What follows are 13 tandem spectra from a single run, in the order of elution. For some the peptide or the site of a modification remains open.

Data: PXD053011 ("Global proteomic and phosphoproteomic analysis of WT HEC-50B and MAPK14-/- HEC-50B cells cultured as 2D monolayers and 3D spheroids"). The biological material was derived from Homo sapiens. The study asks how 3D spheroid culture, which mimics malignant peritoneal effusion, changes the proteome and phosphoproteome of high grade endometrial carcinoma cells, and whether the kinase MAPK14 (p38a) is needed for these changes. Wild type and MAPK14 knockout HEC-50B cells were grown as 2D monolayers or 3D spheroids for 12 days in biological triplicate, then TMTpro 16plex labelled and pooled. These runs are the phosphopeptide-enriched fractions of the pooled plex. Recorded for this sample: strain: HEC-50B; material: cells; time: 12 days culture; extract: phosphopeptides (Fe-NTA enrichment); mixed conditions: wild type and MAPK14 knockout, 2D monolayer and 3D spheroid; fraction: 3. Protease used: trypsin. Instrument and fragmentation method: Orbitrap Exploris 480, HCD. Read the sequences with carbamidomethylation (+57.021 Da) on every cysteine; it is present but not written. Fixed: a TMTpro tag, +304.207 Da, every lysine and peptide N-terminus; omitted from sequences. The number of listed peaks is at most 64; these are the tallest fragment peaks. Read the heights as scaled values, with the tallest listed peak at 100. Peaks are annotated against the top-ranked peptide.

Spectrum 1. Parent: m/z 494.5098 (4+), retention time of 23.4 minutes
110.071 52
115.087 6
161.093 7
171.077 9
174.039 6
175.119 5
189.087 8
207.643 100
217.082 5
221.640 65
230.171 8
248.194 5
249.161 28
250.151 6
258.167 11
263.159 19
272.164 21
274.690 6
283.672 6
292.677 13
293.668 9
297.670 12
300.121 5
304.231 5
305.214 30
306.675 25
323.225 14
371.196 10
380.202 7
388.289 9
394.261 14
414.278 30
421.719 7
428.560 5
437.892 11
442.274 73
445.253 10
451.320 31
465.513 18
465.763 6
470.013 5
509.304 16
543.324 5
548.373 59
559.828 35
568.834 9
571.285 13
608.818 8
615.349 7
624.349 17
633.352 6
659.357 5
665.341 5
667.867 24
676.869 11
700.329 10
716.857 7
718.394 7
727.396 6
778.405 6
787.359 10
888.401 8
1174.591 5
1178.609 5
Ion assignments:
451.320: y1
548.373: y2
274.690: y2(2+)
608.818: y7(2+)
716.857: y9(2+)
442.274: b1
221.640: b1(2+)
543.324: b2
272.164: b2(2+)
380.202: b4(2+)
394.261: y4-98(2+)
509.304: y6-98(2+)
559.828: y7-98(2+)
624.349: y8-98(2+)
667.867: y9-98(2+)
718.394: y10-98(2+)
263.159: b2-18(2+)
306.675: b3-18(2+)
371.196: b4-18(2+)
421.719: b5-18(2+)
665.341: b9-98(2+)
414.278: a1
470.013: p-98(4+)
161.093: int. TS-28
171.077: int. TS-18
189.087: int. TS
217.082: int. SE
110.071: Imm-H
305.214: cleaved tag
Top hit: HTSETTERT[Phospho]PK [leaning, 80%] or HTS[Phospho]ETTERTPK [doubtful, 10%]

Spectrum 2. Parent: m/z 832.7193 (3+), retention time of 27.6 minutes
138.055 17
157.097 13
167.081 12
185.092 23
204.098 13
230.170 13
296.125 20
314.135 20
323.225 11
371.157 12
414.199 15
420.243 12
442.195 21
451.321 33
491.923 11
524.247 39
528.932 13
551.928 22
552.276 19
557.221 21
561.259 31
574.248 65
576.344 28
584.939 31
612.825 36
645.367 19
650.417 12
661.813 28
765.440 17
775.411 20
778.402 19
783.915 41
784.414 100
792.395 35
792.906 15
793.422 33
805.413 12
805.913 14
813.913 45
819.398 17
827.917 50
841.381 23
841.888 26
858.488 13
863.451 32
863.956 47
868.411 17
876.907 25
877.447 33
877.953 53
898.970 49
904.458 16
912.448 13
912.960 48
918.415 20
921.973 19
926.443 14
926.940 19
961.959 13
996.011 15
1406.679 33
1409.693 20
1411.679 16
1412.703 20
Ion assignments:
204.098: y2
574.248: y6
576.344: b2
661.813: b9(2+)
841.381: b13(2+)
876.907: b14(2+)
926.443: b15(2+)
961.959: b16(2+)
557.221: y6-17
868.411: y19-18(2+)
645.367: b3-98
858.488: b5-98
612.825: b9-98(2+)
792.395: b13-98(2+)
827.917: b14-98(2+)
877.447: b15-98(2+)
296.125: int. PSE-18
314.135: int. PSE
371.157: int. PSEG
442.195: int. PSEGA
841.888: b13(2+) iso1
877.953: b15-98(2+) iso1
926.940: b15(2+) iso1
Top hit: RDS[Phospho]GRPPGDSSGQAVAPSEGAN [fairly confident, 90%]
Calculated monoisotopic mass: 2495.1363 Da
Mass error: -0.1 ppm

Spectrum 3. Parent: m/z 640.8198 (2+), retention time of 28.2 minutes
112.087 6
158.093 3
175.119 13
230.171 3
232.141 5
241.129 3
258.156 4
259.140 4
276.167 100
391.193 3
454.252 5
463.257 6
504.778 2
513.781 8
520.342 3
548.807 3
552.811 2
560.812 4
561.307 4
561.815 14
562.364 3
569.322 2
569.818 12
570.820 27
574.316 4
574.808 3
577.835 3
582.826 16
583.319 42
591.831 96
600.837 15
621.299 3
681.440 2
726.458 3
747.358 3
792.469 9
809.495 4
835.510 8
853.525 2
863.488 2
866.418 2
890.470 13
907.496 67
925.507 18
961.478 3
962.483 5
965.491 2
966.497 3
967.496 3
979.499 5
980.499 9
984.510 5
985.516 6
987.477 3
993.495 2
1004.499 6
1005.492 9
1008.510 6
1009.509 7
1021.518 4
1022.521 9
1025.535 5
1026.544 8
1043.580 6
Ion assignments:
175.119: y1
276.167: y2
391.193: y3
562.364: b2
158.093: y1-17
258.156: y2-18
259.140: y2-17
621.299: y5-98
792.469: b4-98
907.496: b5-98
454.252: b5-98(2+)
504.778: b6-98(2+)
681.440: a3
591.831: p-98(2+)
112.087: Imm-R-17
Top hit: TRFT[Phospho]DTR [fairly confident, 95%]
Calculated monoisotopic mass: 1279.6247 Da
Mass error: +0.3 ppm

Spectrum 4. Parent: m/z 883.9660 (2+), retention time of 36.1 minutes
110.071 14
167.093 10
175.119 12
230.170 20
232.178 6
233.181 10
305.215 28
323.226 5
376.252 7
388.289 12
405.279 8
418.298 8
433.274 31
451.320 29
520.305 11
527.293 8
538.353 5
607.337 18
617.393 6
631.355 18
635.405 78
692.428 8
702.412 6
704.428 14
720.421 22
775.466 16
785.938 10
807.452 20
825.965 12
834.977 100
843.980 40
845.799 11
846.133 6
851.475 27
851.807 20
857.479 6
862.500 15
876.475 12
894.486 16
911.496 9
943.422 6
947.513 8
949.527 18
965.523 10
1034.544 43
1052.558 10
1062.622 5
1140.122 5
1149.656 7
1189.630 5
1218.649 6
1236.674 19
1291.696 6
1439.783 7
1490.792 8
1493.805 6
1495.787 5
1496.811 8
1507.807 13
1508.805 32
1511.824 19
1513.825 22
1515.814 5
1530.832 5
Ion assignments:
451.320: y1
538.353: y2
635.405: y3
433.274: b1
520.305: b2
607.337: b3
720.421: b4
807.452: b5
894.486: b6
965.523: b7
617.393: y3-18
704.428: y4-98
775.466: y5-98
862.500: y6-98
949.527: y7-98
1062.622: y8-98
1236.674: y10-98
702.412: b4-18
876.475: b6-18
947.513: b7-18
1034.544: b8-98
405.279: a1
692.428: a4
834.977: p-98(2+)
305.215: cleaved tag
Top hit: QSSLSSAS[Phospho]PSK [confident, 99%]
Calculated monoisotopic mass: 1765.9108 Da
Mass error: +3.7 ppm

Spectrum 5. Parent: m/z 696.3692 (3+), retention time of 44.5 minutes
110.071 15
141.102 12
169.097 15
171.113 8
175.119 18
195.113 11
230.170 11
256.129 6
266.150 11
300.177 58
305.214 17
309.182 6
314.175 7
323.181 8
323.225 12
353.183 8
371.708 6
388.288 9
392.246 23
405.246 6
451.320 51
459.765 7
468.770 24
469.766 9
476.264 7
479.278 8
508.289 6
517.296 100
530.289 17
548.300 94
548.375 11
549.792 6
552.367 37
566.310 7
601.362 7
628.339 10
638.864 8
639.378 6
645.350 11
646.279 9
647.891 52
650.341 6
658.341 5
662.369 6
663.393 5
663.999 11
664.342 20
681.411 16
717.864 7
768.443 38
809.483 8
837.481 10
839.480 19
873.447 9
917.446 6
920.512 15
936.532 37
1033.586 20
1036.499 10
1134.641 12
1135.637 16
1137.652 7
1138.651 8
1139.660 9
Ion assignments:
451.320: y1
552.367: y2
681.411: y3
768.443: y4
839.480: y5
936.532: y6
468.770: y6(2+)
1033.586: y7
517.296: y7(2+)
1134.641: y8
392.246: b1
479.278: b2
646.279: b3
663.393: y3-18
459.765: y6-18(2+)
508.289: y7-18(2+)
548.300: b3-98
645.350: b4-98
1036.499: b7-18
141.102: int. PA-28
169.097: int. PA
195.113: int. PP
256.129: int. PAS
266.150: int. PPA
353.183: int. PPAS
305.214: cleaved tag
1135.637: y8 iso1
Top hit: SSS[Phospho]PPITPPASETK [confident, 98%]
Calculated monoisotopic mass: 2086.0844 Da
Mass error: +0.6 ppm

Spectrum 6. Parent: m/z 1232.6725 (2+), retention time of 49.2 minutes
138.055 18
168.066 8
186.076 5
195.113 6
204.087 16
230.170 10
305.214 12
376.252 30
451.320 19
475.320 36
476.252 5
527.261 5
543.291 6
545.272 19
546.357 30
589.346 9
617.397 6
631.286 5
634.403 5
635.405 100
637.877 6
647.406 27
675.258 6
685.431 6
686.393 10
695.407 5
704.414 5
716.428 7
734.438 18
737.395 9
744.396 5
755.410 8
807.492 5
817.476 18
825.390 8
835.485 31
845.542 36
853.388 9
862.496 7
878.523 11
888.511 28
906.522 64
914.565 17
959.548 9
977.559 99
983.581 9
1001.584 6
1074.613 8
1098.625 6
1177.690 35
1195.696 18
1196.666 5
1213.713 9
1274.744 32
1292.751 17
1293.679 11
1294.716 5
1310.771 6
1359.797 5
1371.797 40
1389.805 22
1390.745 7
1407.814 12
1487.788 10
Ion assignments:
451.320: y1
635.405: y3
845.542: y5
1293.679: y9
1487.788: y11
744.396: y11(2+)
376.252: b1
475.320: b2
546.357: b3
647.406: b4
734.438: b5
835.485: b6
906.522: b7
977.559: b8
1074.613: b9
617.397: y3-18
914.565: y6-98
1195.696: y9-98
1292.751: y10-98
1389.805: y11-98
695.407: y11-98(2+)
716.428: b5-18
817.476: b6-18
888.511: b7-18
959.548: b8-18
807.492: a6
878.523: a7
195.113: int. PP
476.252: int. PPPPS
305.214: cleaved tag
Top hit: AVATSTAAPPPPSS[Phospho]PLPSK [fairly confident, 95%]
Calculated monoisotopic mass: 2463.3271 Da
Mass error: +1.3 ppm

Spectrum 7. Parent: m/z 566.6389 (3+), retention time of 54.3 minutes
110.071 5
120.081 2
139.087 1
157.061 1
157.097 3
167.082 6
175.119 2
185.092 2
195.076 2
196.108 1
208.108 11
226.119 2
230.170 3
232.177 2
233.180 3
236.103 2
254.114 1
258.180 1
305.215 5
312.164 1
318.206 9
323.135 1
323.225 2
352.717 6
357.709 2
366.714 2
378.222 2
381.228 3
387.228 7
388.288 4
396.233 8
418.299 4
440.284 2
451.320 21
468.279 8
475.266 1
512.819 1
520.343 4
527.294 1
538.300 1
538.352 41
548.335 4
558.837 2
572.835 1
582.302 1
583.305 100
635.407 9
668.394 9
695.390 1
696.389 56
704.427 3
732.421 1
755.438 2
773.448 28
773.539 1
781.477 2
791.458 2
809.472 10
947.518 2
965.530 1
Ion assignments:
451.320: y1
538.352: y2
635.407: y3
318.206: y3(2+)
468.279: b1
583.305: b2
696.389: b3
809.472: b4
520.343: y2-18
704.427: y4-98
352.717: y4-98(2+)
396.233: y5-98(2+)
791.458: b4-18
965.530: b6-98
440.284: a1
668.394: a3
781.477: a4
157.097: int. PS-28
167.082: int. PS-18
185.092: int. PS
305.215: cleaved tag
Top hit: YDIISS[Phospho]PSK [fairly confident, 95%]
Calculated monoisotopic mass: 1696.8934 Da
Mass error: +0.9 ppm

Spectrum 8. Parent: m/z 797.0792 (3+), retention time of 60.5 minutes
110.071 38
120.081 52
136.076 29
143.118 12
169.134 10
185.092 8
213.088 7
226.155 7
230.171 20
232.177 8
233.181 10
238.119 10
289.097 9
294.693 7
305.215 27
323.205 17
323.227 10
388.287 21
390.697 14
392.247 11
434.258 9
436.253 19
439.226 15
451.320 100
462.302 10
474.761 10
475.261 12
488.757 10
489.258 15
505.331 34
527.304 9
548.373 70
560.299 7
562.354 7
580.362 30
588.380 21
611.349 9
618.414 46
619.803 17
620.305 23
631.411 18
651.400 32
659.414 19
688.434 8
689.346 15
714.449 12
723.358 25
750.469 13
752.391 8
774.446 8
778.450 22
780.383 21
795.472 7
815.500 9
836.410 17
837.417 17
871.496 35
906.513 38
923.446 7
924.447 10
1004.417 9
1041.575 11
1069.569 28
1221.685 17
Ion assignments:
451.320: y1
588.380: y2
294.693: y2(2+)
659.414: y3
774.446: y4
871.496: y5
436.253: y5(2+)
392.247: b1
505.331: b2
618.414: b3
778.450: b4
906.513: b5
1069.569: b6
527.304: y7-98(2+)
1221.685: y9-98
611.349: y9-98(2+)
1041.575: a6
185.092: int. PD-28
213.088: int. PD
289.097: int. CQ
110.071: Imm-H
136.076: Imm-Y
305.215: cleaved tag
Top hit: SILCQYPAS[Phospho]LPDAHK at M+1 [confident, 99%]
Calculated monoisotopic mass: 2387.2206 Da

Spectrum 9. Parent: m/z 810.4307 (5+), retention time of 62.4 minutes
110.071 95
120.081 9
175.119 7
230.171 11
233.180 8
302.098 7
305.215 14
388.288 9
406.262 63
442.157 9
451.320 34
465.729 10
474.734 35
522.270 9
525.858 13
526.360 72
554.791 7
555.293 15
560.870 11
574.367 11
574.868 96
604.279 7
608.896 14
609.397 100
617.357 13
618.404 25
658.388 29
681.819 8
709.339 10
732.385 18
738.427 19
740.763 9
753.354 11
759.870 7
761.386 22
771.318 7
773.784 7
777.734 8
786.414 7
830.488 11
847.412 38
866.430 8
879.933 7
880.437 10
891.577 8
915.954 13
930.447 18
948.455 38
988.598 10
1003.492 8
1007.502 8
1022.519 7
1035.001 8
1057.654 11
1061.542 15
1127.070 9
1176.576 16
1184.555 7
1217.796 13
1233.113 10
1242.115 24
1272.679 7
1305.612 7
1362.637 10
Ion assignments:
451.320: y1
526.360: y4(2+)
658.388: y6(2+)
406.262: b1
617.357: b3
732.385: b4
847.412: b5
948.455: b6
1061.542: b7
1176.576: b8
1305.612: b9
1362.637: b10
1035.001: b17(2+)
1127.070: b19(2+)
1242.115: b21(2+)
560.870: y5-98(2+)
1217.796: y6-98
609.397: y6-98(2+)
930.447: b6-18
1233.113: b21-18(2+)
302.098: int. DEG
442.157: int. PNDD
110.071: Imm-H
305.215: cleaved tag
Top hit: TPNDDTLDEGVGLVHSNIATEHIPS[Phospho]PAKK [confident, 99%]
Calculated monoisotopic mass: 4047.1136 Da
Mass error: +0.9 ppm

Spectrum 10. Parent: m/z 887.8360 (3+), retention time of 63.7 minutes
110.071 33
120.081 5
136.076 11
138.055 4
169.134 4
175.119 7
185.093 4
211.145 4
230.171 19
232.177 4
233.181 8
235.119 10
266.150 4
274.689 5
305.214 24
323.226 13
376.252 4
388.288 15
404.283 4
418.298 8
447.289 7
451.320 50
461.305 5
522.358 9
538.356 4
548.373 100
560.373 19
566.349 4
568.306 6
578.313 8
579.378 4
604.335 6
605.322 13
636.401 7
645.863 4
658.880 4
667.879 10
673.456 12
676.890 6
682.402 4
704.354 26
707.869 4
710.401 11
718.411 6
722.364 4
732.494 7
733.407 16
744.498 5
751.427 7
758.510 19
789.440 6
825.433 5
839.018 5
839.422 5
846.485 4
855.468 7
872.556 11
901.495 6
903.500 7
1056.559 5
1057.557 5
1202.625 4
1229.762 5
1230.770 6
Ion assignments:
451.320: y1
548.373: y2
274.689: y2(2+)
758.510: y4
872.556: y5
1229.762: y8
578.313: b3
722.364: b5
1057.557: b14(2+)
704.354: b5-18
667.879: b8-98(2+)
707.869: b8-18(2+)
846.485: b11-98(2+)
903.500: b12-98(2+)
185.093: int. SP
211.145: int. PL
120.081: Imm-F
305.214: cleaved tag
1230.770: y8 iso1
Top hit: GSEGSPT[Phospho]KPFINPLPK [tentative, 45%] or GSEGS[Phospho]PTKPFINPLPK [doubtful, 35%] or something else [doubtful, 20%]

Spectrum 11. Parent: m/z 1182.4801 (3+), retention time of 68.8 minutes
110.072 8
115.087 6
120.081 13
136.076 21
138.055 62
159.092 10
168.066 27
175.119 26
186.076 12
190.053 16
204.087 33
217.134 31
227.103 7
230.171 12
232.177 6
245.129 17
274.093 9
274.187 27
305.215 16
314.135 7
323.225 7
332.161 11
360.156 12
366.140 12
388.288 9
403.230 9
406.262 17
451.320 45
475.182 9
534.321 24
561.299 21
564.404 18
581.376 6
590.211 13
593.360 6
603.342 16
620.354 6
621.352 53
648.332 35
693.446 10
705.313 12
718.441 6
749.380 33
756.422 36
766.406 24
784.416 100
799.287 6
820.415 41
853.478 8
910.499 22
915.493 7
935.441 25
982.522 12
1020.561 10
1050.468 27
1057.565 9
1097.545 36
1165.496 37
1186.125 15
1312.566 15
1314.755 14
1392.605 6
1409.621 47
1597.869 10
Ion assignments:
175.119: y1
274.187: y2
403.230: y3
561.299: y5
648.332: y6
749.380: y7
820.415: y8
935.441: y9
1050.468: y10
1165.496: y11
1312.566: y12
1409.621: y13
705.313: y13(2+)
360.156: int. PFD
475.182: int. PFDD
590.211: int. PFDDD
120.081: Imm-F
305.215: cleaved tag
Top hit: DESNNPFS[Phospho]STDANGDSNPFDDDATSGTEVR [tentative, 40%] or DES[Phospho]NNPFSSTDANGDSNPFDDDATSGTEVR [doubtful, 30%] or DESNNPFSS[Phospho]TDANGDSNPFDDDATSGTEVR [doubtful, 15%] or something else [doubtful, 15%]

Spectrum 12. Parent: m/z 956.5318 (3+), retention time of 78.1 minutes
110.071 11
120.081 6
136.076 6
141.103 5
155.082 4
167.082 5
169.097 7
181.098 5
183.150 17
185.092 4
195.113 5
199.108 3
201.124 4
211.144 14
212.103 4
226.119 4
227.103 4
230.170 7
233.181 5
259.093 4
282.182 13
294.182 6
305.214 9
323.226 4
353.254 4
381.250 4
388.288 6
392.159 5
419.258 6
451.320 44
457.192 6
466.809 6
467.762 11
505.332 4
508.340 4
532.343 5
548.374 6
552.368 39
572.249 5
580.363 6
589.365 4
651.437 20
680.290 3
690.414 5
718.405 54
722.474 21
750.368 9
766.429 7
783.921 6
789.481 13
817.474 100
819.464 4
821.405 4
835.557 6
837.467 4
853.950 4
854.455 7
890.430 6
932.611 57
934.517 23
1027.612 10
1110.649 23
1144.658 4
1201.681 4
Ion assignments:
451.320: y1
552.368: y2
651.437: y3
722.474: y4
835.557: y5
932.611: y6
466.809: y6(2+)
419.258: b1
532.343: b2
589.365: b3
718.405: b4
817.474: b5
1027.612: b7
1110.649: b8-98
690.414: a4
789.481: a5
181.098: int. PT-18
183.150: int. PL-28
199.108: int. PT
201.124: int. SL
211.144: int. PL
259.093: int. EE
282.182: int. PLA
381.250: int. PLAV
392.159: int. PLT[Phospho]
457.192: int. PTEE
305.214: cleaved tag
Top hit: NLGEVPLT[Phospho]PTEEASLPLAVTK [fairly confident, 90%]
Calculated monoisotopic mass: 2866.5590 Da
Mass error: +5.1 ppm

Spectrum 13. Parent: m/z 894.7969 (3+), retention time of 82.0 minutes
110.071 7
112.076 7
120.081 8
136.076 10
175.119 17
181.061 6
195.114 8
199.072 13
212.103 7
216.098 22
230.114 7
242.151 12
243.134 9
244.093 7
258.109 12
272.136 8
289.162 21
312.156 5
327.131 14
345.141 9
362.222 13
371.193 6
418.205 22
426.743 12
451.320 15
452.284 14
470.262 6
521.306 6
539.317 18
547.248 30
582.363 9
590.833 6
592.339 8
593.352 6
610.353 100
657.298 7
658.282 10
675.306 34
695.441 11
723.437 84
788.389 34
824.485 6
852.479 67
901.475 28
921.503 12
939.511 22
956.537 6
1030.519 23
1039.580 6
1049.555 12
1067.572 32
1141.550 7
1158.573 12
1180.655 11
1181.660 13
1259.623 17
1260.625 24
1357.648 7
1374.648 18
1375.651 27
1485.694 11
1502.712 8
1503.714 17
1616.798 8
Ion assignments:
175.119: y1
289.162: y2
418.205: y3
547.248: y4
675.306: y5
788.389: y6
901.475: y7
1030.519: y8
1158.573: y9
1259.623: y10
1374.648: y11
1502.712: y12
452.284: b1
539.317: b2
610.353: b3
723.437: b4
852.479: b5
939.511: b6
1067.572: b7
1180.655: b8
272.136: y2-17
657.298: y5-18
658.282: y5-17
1141.550: y9-17
1485.694: y12-17
521.306: b2-18
592.339: b3-18
921.503: b6-18
1049.555: b7-18
582.363: a3
695.441: a4
824.485: a5
1039.580: a7
212.103: int. TQ-18
216.098: int. SQ
230.114: int. TQ
242.151: int. QL
243.134: int. LE
244.093: int. QD
258.109: int. QE
327.131: int. ESQ-18
345.141: int. ESQ
371.193: int. QEL
120.081: Imm-F
1181.660: b8 iso1
1260.625: y10 iso1
1375.651: y11 iso1
Top hit: FSALESQLQDTQELLQEENR [fairly confident, 90%]
Calculated monoisotopic mass: 2681.3469 Da
Mass error: +8.2 ppm